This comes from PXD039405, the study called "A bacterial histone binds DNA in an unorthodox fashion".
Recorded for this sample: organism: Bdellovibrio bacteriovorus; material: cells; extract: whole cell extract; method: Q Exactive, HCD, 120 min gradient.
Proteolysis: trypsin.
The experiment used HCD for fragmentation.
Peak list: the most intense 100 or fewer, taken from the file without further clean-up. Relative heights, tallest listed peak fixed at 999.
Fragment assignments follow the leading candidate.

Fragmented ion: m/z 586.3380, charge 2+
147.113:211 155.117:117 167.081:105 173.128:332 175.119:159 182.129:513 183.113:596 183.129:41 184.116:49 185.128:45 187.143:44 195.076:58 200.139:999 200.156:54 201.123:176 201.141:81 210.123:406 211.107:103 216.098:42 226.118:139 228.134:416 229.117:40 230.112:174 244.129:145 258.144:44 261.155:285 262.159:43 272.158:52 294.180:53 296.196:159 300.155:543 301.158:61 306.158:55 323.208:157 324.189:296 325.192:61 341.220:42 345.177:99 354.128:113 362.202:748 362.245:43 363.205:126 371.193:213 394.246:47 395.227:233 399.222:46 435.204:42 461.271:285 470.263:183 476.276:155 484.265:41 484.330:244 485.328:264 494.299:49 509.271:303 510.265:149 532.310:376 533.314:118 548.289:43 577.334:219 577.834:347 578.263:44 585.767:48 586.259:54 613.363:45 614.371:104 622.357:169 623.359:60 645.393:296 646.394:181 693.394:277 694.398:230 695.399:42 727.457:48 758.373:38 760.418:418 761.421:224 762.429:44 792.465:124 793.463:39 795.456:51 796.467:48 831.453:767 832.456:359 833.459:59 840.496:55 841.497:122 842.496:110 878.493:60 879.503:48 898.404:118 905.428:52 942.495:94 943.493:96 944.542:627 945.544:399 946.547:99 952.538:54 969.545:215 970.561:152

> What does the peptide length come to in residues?
It contains 11 residues.

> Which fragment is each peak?
y1 147.113, internal VT-CO 173.128, internal VT-H2O 183.113, internal VT-H2O 13C 184.116, internal IA 185.128, a2 200.139, internal VT 201.123, a2 13C 201.141, b2-H2O 210.123, b2-NH3 211.107, internal TN 216.098, b2 228.134, internal DI 229.117, y2-NH3 244.129, y5-NH3^2 258.144, y2 261.155, y2 13C 262.159, internal AVT 272.158, internal IAD 300.155, internal IAD 13C 301.158, b3-H2O 323.208, b3-NH3 324.189, b3-NH3 13C 325.192, b3 341.220, y3-NH3 345.177, y3 362.202, y3 13C 363.205, internal ADIA 371.193, b4-H2O 394.246, b4-NH3 395.227, internal VIAD 399.222, y4 461.271, b5-H2O 509.271, y5 532.310, y5 13C 533.314, p-H2O^2 577.334, b6-H2O 622.357, b6-H2O 13C 623.359, y6 645.393, y6 13C 646.394, b7-H2O 693.394, b7-H2O 13C 694.398, b7-H2O 13C2 695.399, y7 760.418, y7 13C 761.421, y7 13C2 762.429, b8-H2O 792.465, b8-H2O 13C 793.463, y8 831.453, y8 13C 832.456, y8 13C2 833.459, y9 944.542, y9 13C 945.544, y9 13C2 946.547

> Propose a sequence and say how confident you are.
* QVIADIAVTNK (0.99)